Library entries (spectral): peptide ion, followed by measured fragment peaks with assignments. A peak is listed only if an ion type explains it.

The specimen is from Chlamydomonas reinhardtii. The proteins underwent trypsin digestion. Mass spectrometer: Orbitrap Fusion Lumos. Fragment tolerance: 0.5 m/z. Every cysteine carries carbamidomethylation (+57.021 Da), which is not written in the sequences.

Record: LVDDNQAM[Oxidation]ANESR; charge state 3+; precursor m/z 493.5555
mz=185.1 int=1000 <a2+>
mz=262.2 int=276 <y2+>
mz=328.0 int=111 <b3+>
mz=362.2 int=203 <y6++>
mz=391.1 int=118 <y3+>
mz=505.4 int=301 <y4+>
mz=506.2 int=70 <y4+ isotope>
mz=557.3 int=83 <b5+>
mz=576.3 int=818 <y5+>
mz=577.2 int=140 <y5+ isotope>
mz=685.4 int=77 <b6+>
mz=723.2 int=178 <y6+>
mz=794.4 int=173 <y7+>
Assignment confidence: 0.99

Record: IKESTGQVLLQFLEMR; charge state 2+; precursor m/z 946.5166
mz=175.2 int=254 <y1+>
mz=224.4 int=136 <b2-H2O+>
mz=242.2 int=398 <b2+>
mz=306.2 int=476 <y2+>
mz=371.3 int=382 <b3+>
mz=435.3 int=119 <y3+>
mz=440.3 int=118 <b4-H2O+>
mz=695.3 int=506 <y5+>
mz=696.3 int=105 <y5+ isotope>
mz=727.4 int=104 <b7-NH3+>
mz=744.5 int=118 <b7+>
mz=805.5 int=106 <y6-H2O+>
mz=806.4 int=267 <y6-NH3+>
mz=823.5 int=280 <y6+>
mz=936.6 int=517 <y7+>
mz=1049.6 int=620 <y8+>
mz=1050.6 int=230 <y8+ isotope>
mz=1148.7 int=607 <y9+>
mz=1149.8 int=380 <y9+ isotope>
mz=1258.9 int=101 <y10-H2O+>
mz=1259.8 int=123 <y10-NH3+>
mz=1260.8 int=121 <y10-NH3+ isotope>
mz=1276.9 int=286 <y10+>
mz=1277.8 int=175 <y10+ isotope>
mz=1334.0 int=530 <y11+>
mz=1334.9 int=546 <y11+ isotope>
mz=1434.9 int=362 <y12+>
mz=1435.8 int=207 <y12+ isotope>
mz=1522.0 int=1000 <y13+>
mz=1650.9 int=600 <y14+>
Assignment confidence: 0.99

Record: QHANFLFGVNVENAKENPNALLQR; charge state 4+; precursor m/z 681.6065
mz=175.1 int=165 <y1+>
mz=303.2 int=115 <y2+>
mz=337.1 int=116 <b3+>
mz=406.3 int=142 <y7++>
mz=416.3 int=358 <y3+>
mz=434.2 int=210 <b4-NH3+>
mz=451.3 int=148 <b4+>
mz=529.4 int=346 <y4+>
mz=580.3 int=182 <b5-H2O+>
mz=581.3 int=496 <b5-NH3+>
mz=582.3 int=218 <b5-NH3+ isotope>
mz=591.8 int=153 <y10++>
mz=598.3 int=528 <b5+>
mz=599.3 int=242 <b5+ isotope>
mz=600.4 int=350 <y5+>
mz=684.4 int=198 <y12++>
mz=693.4 int=173 <b6-H2O+>
mz=711.4 int=467 <b6+>
mz=712.4 int=195 <b6+ isotope>
mz=714.5 int=178 <y6+>
mz=748.9 int=148 <y13++>
mz=811.6 int=1000 <y7+>
mz=812.5 int=435 <y7+ isotope>
mz=841.4 int=116 <b7-NH3+>
mz=855.5 int=263 <y15++>
mz=858.5 int=200 <b7+>
mz=897.5 int=231 <b8-H2O+>
mz=915.5 int=536 <b8+>
mz=916.5 int=306 <b8+ isotope>
mz=925.6 int=642 <y8+>
mz=926.6 int=301 <y8+ isotope>
mz=933.6 int=134 <y17++>
mz=1014.5 int=110 <b9+>
mz=1054.7 int=645 <y9+>
mz=1055.6 int=376 <y9+ isotope>
mz=1182.7 int=240 <y10+>
mz=1183.7 int=142 <y10+ isotope>
mz=1253.7 int=128 <y11+>
Assignment confidence: 0.99

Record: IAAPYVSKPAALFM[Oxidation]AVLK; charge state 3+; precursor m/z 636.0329
mz=157.1 int=477 <a2+>
mz=185.2 int=1000 <b2+>
mz=260.2 int=171 <y2+>
mz=353.2 int=285 <b4+>
mz=577.4 int=134 <y5+>
mz=646.7 int=121 <y12++>
mz=724.4 int=187 <y6+>
mz=774.5 int=133 <b15++>
mz=819.4 int=270 <y7-H2O+>
mz=825.9 int=210 <y15++>
mz=890.4 int=120 <y8-H2O+>
mz=908.5 int=175 <y8+>
mz=909.5 int=126 <y8+ isotope>
mz=927.6 int=153 <b9+>
mz=1076.6 int=857 <y10+>
mz=1077.7 int=422 <y10+ isotope>
mz=1291.8 int=242 <y12+>
Assignment confidence: 0.99